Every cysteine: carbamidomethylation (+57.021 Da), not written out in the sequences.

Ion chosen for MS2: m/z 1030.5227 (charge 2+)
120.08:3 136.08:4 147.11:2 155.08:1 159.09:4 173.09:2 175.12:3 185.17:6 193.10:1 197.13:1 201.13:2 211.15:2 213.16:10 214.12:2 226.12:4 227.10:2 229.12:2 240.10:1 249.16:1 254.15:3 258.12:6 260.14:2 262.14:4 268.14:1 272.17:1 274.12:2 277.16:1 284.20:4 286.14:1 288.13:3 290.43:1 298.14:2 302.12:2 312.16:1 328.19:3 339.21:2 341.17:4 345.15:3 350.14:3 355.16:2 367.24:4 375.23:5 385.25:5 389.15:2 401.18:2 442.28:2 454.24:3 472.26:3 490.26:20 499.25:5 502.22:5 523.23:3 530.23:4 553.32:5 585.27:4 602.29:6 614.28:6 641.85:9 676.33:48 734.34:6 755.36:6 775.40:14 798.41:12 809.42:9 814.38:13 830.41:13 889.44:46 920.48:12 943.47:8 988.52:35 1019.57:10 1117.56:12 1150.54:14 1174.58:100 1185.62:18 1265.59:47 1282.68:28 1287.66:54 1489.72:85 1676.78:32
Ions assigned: y1 (147.11), y2 (262.14), y3 (375.23), y4 (490.26), y5 (676.33), y6 (775.40), y7 (889.44), y8 (988.52), y9 (1117.56), y10 (1174.58), y11 (1287.66), y13 (1489.72), b2 (213.16), b3 (284.20), b4 (385.25), b4-H2O (367.24), b5-H2O (553.32), b7-H2O (755.36), a2 (185.17), internal-AT-H2O (155.08), internal-AT (173.09), internal-DL-CO (201.13), internal-VN (214.12), internal-DL (229.12), internal-TW-CO (260.14), internal-DLG (286.14), internal-TW (288.13), internal-WD (302.12), internal-VWD (401.18), imm(W) (159.09)
Rank 1: LVATWSDLGEVNVWDIDK - 99%
Modified residues: none; Calculated mass: 2059.0262 Da; Error: +2.2 ppm; Backbone bonds with an ion: 15 of 17; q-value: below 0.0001; Organism: Toxoplasma gondii; Observed mass: 2059.031 Da

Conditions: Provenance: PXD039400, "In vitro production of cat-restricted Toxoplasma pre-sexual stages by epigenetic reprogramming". Species listed for the study: Homo sapiens and Toxoplasma gondii RH. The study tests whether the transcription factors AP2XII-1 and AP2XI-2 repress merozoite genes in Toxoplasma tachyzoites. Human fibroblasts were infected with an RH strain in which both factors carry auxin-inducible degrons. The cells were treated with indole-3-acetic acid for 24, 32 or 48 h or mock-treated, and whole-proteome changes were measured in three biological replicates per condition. Recorded for this sample: strain: RH AP2XII-1 mAID / AP2XI-2 mAID; material: infected human foreskin fibroblast cells; genotype: AP2XII-1 and AP2XI-2 conditional double knockdown (auxin-inducible degron); treatment: indole-3-acetic acid (AP2 depletion); time: 48 h; medium: DMEM with 10% fetal bovine serum. Protease for the digest: trypsin. MS instrument: Q Exactive HF.